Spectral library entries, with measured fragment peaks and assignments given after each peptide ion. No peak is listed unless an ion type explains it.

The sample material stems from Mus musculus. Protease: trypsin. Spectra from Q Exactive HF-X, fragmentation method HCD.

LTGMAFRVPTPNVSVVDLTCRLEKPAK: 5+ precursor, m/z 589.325
212.103(38) [internal PN];
215.139(26) [b2];
254.150(11) [b3-H2O];
315.203(46) [y3];
443.298(14) [y4];
528.786(11) [b10-H2O 2+];
537.792(13) [b10 2+];
572.342(21) [y5];
579.838(36) [y10 2+];
634.340(12) [b12-H2O 2+];
637.351(56) [y11 2+];
643.339(23) [b12 2+];
677.876(12) [y12-H2O 2+];
686.884(100) [y12 2+];
736.418(57) [y13 2+];
779.934(91) [y14 2+];
829.469(13) [y15 2+];
847.470(11) [y23 3+];
876.473(14) [b8];
1074.576(35) [b10]
Confidence: 0.99

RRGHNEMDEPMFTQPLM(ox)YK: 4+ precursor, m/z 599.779
211.144(5) [internal PL];
230.114(10) [internal TQ];
310.176(8) [y2];
334.177(11) [y5 2+];
358.180(15) [internal PLM(ox)];
375.690(6) [b6 2+];
375.832(6) [b9 3+];
393.214(8) [y3-CH4SO];
408.186(4) [b10 3+];
457.208(12) [y3];
490.210(7) [b8-NH3 2+];
498.725(85) [b8 2+];
534.573(12) [b13 3+];
554.734(7) [b9-NH3 2+];
563.246(97) [b9 2+];
570.296(7) [y4];
603.350(42) [y5-CH4SO];
611.773(21) [b10 2+];
667.348(85) [y5];
677.292(100) [b11 2+];
750.825(28) [b12 2+];
778.381(13) [y6-NH3];
792.345(20) [b13-H2O 2+];
801.345(4) [b13 2+];
832.458(5) [y7-CH4SO];
865.386(5) [b14 2+];
896.456(12) [y7];
996.442(5) [b8];
1043.521(7) [y8]
Confidence: 0.99

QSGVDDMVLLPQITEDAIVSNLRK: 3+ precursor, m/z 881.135
216.097(12) [b2];
226.118(39) [internal PQ];
273.119(8) [b3];
339.201(21) [internal LPQ];
355.159(10) [b4-NH3];
585.213(30) [b6-NH3];
617.372(23) [y5];
716.264(13) [b7-NH3];
716.439(25) [y6];
792.440(100) [y14 2+];
814.329(12) [b8-H2O];
815.320(14) [b8-NH3];
829.533(14) [y7];
832.361(8) [b8];
848.986(23) [y15 2+];
905.526(15) [y16 2+];
927.425(18) [b9-H2O];
945.442(12) [b9];
1015.589(24) [y9];
1040.506(27) [b10-H2O];
1058.517(11) [b10];
1144.633(20) [y10];
1245.673(45) [y11];
1358.761(23) [y12];
1583.875(70) [y14]
Confidence: 0.99